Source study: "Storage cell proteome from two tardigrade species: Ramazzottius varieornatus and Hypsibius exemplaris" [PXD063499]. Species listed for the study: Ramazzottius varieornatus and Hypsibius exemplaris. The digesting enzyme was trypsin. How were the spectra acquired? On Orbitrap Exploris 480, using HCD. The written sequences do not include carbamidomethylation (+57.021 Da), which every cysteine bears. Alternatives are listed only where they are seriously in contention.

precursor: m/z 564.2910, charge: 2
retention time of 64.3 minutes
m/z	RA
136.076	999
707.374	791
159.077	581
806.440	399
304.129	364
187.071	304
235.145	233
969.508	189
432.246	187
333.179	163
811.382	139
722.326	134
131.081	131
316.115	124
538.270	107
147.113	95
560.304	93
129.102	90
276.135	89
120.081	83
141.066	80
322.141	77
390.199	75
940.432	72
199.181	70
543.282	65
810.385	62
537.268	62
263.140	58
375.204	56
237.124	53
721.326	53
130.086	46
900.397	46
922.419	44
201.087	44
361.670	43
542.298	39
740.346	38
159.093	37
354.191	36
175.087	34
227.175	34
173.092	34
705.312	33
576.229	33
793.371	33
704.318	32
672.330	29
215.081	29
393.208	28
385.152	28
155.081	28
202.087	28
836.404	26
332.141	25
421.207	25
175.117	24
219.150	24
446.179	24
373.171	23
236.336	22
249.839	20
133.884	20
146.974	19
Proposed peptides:
* GTYVFQVGEK (99%)
Modifications: none
Formula: C52H78N12O16
Calculated mass: 1126.5659 Da
Share of listed intensity explained: 76%
Cleavages seen: 7 of 9
Order taken from the database: G1-T2, G8-E9
Peak assignments: y1 147.11; y3 333.18; y4 432.25; y5 560.30; y6 707.37; y6 2+ 354.19; y7 806.44; y8 969.51; b2 159.08; b3 322.14; b4 421.21; y1-H2O 129.10; y1-NH3 130.09; y5-H2O 542.30; y5-NH3 543.28; b2-H2O 141.07; b3-H2O 304.13; a2 131.08; int GE 187.07; int YV-CO 235.15; int YV 263.14; int FQ 276.14; int VFQ 375.20; int YVFQ 538.27; imm. F 120.08; imm. Y 136.08